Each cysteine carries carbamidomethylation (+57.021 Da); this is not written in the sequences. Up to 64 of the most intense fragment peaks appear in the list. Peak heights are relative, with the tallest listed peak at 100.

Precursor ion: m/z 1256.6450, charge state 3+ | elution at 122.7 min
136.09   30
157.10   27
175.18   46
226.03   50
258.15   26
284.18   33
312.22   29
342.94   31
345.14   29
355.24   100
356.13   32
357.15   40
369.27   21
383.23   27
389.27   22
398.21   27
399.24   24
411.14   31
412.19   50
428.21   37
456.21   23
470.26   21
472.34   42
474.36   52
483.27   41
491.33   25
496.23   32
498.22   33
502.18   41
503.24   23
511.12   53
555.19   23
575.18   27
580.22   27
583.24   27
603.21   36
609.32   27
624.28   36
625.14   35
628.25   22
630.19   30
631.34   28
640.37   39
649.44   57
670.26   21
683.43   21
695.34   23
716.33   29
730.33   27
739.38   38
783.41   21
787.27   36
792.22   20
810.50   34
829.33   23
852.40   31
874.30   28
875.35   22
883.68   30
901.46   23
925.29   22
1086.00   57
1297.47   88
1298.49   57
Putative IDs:
#1 QEVAPWVDLQ(+0.98)IVAFPQEGVLSYPNGEALLEEAVR [15%]
#2 QEVAPWVDLQIVAFPQEGVLSYPN(+0.98)GEALLEEAVR [15%]
#3 QEVAPWVDLQIVAFPQEGVLSYPNGEALLEEAVR with an M+1 precursor [10%]
#4 something else [60%]
Neutral mass: 3766.913 Da
Fragment annotation (best match):
136.09   30 imm. Y
157.10   27 y1-H2O
175.18   46 y1
226.03   50 unknown
258.15   26 b2
284.18   33 unknown
312.22   29 unknown
342.94   31 unknown
345.14   29 y3
355.24   100 unknown
356.13   32 unknown
357.15   40 b3
369.27   21 unknown
383.23   27 unknown
389.27   22 unknown
398.21   27 unknown
399.24   24 unknown
411.14   31 unknown
412.19   50 unknown
428.21   37 b4
456.21   23 y4-H2O
470.26   21 unknown
472.34   42 unknown
474.36   52 y4
483.27   41 unknown
491.33   25 unknown
496.23   32 unknown
498.22   33 unknown
502.18   41 unknown
503.24   23 unknown
511.12   53 unknown
555.19   23 unknown
575.18   27 unknown
580.22   27 unknown
583.24   27 unknown
603.21   36 y5
609.32   27 unknown
624.28   36 unknown
625.14   35 unknown
628.25   22 unknown
630.19   30 unknown
631.34   28 unknown
640.37   39 unknown
649.44   57 y12 2+
670.26   21 unknown
683.43   21 a6
695.34   23 unknown
716.33   29 y6
730.33   27 unknown
739.38   38 unknown
783.41   21 unknown
787.27   36 unknown
792.22   20 unknown
810.50   34 b7
829.33   23 y7
852.40   31 unknown
874.30   28 unknown
875.35   22 unknown
883.68   30 unknown
901.46   23 unknown
925.29   22 b8
1086.00   57 y20 2+
1297.47   88 y12
1298.49   57 y12 13C

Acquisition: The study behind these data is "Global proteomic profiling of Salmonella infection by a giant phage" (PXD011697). The sample was obtained from Salmonella phage SPN3US. Conditions of this sample: material: cells; medium: M9CA medium with glucose. The protease used was trypsin. The experiment used Orbitrap Fusion Lumos as its mass spectrometer. Low-resolution MS/MS; allow 0.5 m/z on fragment masses.